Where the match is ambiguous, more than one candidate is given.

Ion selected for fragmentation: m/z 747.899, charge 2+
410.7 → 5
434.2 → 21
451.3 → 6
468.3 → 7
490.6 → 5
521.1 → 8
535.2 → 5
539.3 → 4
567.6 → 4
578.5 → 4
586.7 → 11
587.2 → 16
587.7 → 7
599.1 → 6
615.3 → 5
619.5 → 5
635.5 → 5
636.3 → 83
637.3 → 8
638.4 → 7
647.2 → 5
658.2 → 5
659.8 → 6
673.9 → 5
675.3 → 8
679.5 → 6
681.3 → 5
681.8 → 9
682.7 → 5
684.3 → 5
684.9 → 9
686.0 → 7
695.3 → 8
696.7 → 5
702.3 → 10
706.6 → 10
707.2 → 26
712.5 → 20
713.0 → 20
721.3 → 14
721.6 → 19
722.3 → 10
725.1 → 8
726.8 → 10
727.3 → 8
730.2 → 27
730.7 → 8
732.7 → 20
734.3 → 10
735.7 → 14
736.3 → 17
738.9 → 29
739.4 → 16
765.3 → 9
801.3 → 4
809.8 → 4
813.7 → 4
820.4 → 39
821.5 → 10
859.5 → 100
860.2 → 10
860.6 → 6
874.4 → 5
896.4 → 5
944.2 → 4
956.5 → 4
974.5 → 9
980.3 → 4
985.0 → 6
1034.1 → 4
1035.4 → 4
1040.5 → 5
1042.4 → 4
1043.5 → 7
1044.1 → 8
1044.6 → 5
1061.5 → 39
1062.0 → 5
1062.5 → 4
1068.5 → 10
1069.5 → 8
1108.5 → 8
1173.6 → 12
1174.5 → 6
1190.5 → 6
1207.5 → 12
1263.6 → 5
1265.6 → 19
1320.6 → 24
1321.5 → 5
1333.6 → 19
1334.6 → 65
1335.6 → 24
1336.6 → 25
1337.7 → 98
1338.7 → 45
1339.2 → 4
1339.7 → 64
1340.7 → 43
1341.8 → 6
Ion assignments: 675.3 [y5] | 859.5 [y7] | 974.5 [y8] | 1061.5 [y9] | 434.2 [b1] | 636.3 [b3] | 707.2 [b4] | 820.4 [b5] | 1108.5 [b7] | 1207.5 [b8] | 1320.6 [b9] | 956.5 [y8-18] | 1043.5 [y9-18] | 1190.5 [b8-17] | 738.9 [precursor-18^2+] | 637.3 [b3 M+1] | 821.5 [b5 M+1] | 1321.5 [b9 M+1]
Match: [TMTpro]-ESDAIC[Carbamidomethyl]QVIR (confidence 99%)
Modified residues: a TMTpro tag on the N-terminus and carbamidomethylation on C6; Theoretical neutral mass: 1493.7833 Da; Bonds covered: 8 of 9; Protein's organism: Streptomyces formicae; Neutral mass: 1493.783 Da; Order not shown by the fragments: C6-Q7

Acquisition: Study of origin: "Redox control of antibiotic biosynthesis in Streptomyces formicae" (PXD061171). The sample was obtained from Streptomyces formicae. Sample details: material: whole-cell biomass; medium: SFM agar; time: 5 days growth. Protein digestion was performed with trypsin. MS/MS on Orbitrap Eclipse, fragmentation by CID. Fragments were measured at unit resolution, so match them within 0.5 m/z.